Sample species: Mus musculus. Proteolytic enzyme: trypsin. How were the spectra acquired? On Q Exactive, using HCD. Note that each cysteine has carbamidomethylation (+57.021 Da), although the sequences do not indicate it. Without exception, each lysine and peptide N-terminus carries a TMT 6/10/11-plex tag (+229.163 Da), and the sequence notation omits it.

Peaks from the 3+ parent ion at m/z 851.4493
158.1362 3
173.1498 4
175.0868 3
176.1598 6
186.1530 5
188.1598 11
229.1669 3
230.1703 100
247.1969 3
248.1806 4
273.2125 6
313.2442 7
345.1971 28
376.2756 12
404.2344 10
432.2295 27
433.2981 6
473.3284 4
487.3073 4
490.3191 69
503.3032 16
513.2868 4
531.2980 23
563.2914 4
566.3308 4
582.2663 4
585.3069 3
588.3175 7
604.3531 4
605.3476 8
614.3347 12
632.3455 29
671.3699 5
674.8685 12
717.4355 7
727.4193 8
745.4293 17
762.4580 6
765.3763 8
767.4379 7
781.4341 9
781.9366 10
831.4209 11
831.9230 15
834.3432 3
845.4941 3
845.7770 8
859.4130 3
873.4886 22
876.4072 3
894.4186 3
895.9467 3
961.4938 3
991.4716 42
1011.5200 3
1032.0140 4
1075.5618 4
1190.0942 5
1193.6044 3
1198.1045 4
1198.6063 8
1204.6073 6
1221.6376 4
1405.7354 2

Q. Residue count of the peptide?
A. The peptide is 16 residues long.

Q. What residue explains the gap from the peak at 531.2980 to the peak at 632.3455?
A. They sit 101.0475 apart, and that matches threonine (T) (residue mass 101.0477).

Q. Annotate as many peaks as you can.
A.
230.1703 → tag ion
345.1971 → b1
376.2756 → y1
404.2344 → a2
432.2295 → b2
433.2981 → y2
487.3073 → internal EK
490.3191 → y3
503.3032 → a3
513.2868 → b3-18
531.2980 → b3
588.3175 → y4-17
604.3531 → a4
605.3476 → y4
614.3347 → b4-18
632.3455 → b4
674.8685 → y8^2
717.4355 → a5
727.4193 → b5-18
745.4293 → b5
765.3763 → y5
781.4341 → b9^2
781.9366 → b9^2 13C
831.4209 → y10-18^2
831.9230 → y10-18^2 13C
845.4941 → a6
845.7770 → parent-17^3
873.4886 → b6
876.4072 → y6-18
894.4186 → y6
895.9467 → y11-17^2
991.4716 → y7
1011.5200 → y13^2
1032.0140 → b13^2
1075.5618 → b7
1204.6073 → b8

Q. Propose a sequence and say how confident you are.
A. DSVTLQW[Oxidation]EKPECDGGK, 0.90

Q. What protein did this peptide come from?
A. Titin (Ttn, A2ASS6), residues 32234 to 32249.

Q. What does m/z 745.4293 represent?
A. Assignment for m/z 745.4293: b5, i.e. the first 5 residues (DSVTL), charge 1+.

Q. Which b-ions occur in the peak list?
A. b1, b2, b3, b4, b5, b6, b7, b8, b9 and b13.